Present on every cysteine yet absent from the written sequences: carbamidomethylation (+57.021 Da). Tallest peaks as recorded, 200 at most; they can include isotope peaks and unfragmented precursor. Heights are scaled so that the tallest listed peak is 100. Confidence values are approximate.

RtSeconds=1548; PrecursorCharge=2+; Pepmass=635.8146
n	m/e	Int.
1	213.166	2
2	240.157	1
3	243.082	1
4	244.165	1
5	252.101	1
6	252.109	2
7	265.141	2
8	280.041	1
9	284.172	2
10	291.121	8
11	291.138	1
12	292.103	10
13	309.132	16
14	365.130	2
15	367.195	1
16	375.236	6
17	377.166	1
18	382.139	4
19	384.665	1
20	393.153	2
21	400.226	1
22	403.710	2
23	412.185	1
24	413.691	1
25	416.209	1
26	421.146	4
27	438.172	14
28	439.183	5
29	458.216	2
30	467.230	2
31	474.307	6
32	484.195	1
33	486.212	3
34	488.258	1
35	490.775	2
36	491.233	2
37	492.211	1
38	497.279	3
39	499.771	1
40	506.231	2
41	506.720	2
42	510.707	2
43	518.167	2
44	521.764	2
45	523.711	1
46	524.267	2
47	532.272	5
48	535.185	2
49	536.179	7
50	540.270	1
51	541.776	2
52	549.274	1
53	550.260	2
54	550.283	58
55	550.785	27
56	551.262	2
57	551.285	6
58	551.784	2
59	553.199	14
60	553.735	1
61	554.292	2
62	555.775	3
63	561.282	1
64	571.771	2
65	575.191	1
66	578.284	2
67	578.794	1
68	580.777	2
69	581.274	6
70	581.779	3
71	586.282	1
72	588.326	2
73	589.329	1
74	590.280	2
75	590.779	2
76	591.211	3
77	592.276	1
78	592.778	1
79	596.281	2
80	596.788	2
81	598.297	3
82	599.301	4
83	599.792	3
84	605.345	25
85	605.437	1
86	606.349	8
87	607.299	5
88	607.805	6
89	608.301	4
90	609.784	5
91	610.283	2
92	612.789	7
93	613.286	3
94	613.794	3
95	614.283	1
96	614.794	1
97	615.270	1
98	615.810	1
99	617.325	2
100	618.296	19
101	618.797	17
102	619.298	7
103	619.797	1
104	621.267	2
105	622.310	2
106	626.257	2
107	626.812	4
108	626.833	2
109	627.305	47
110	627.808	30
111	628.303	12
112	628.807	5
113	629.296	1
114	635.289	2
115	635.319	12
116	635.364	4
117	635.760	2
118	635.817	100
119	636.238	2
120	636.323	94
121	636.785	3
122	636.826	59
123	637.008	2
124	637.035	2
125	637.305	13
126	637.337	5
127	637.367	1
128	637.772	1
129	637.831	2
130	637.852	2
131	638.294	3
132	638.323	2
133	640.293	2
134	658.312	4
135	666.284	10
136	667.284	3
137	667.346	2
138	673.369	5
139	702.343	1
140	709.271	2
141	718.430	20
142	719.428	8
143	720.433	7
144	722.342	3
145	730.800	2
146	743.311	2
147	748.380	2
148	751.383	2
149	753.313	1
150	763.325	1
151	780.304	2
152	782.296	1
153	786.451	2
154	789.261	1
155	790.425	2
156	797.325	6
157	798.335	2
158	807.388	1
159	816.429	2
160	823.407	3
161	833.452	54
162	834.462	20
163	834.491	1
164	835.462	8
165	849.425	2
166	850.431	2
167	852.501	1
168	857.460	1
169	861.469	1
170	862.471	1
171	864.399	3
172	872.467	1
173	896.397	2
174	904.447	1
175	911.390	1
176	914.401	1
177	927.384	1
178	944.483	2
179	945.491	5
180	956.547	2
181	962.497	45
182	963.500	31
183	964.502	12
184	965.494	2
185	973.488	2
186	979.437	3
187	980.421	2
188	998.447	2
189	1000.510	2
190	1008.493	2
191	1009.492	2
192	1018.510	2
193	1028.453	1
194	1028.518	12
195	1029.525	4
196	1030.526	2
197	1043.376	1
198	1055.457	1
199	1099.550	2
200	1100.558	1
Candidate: GNHEDIMVTVR 99%
Elemental formula: C52H87N17O18S
Theoretical neutral mass: 1269.6136 Da
Mass error: +0.8 ppm
Explained intensity: 68%
Cleavages seen: 8 of 10
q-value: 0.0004
Measured neutral mass: 1269.615 Da
Order not shown by the fragments: T9-R11
Ions assigned:
252.109	int. NH
291.121	b3-H2O
292.103	b3-NH3
309.132	b3
375.236	y3
382.139	int. HED
421.146	b4-NH3
438.172	b4
474.307	y4
535.185	b5-H2O
536.179	b5-NH3
541.776	y9-NH3 2+
550.283	y9 2+
550.785	y9 2+ iso1
551.285	y9 2+ iso2
551.784	y9 2+ iso3
553.199	b5
588.326	y5-NH3
589.329	y5-NH3 iso1
598.297	y10-H2O 2+
605.345	y5
606.349	y5 iso1
607.299	y10 2+
607.805	y10 2+ iso1
626.812	p-H2O 2+
627.305	p-NH3 2+
627.808	p-NH3 2+ iso1
635.817	p 2+
636.323	p 2+ iso1
636.826	p 2+ iso2
638.294	a6
666.284	b6
667.284	b6 iso1
718.430	y6
719.428	y6 iso1
720.433	y6 iso2
780.304	b7-NH3
797.325	b7
798.335	b7 iso1
816.429	y7-NH3
833.452	y7
834.462	y7 iso1
835.462	y7 iso2
896.397	b8
944.483	y8-H2O
962.497	y8
963.500	y8 iso1
964.502	y8 iso2
979.437	b9-H2O
980.421	b9-NH3
1099.550	y9
1100.558	y9 iso1

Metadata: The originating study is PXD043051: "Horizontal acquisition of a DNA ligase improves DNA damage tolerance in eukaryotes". Sample organism: Adineta vaga. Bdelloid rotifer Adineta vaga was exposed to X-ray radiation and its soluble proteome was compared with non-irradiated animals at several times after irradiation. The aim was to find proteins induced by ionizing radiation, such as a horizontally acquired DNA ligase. Experimental condition: material: whole animal soluble protein extract. Peptides were generated by digestion with trypsin. The mass spectrometer used for acquisition was timsTOF Pro.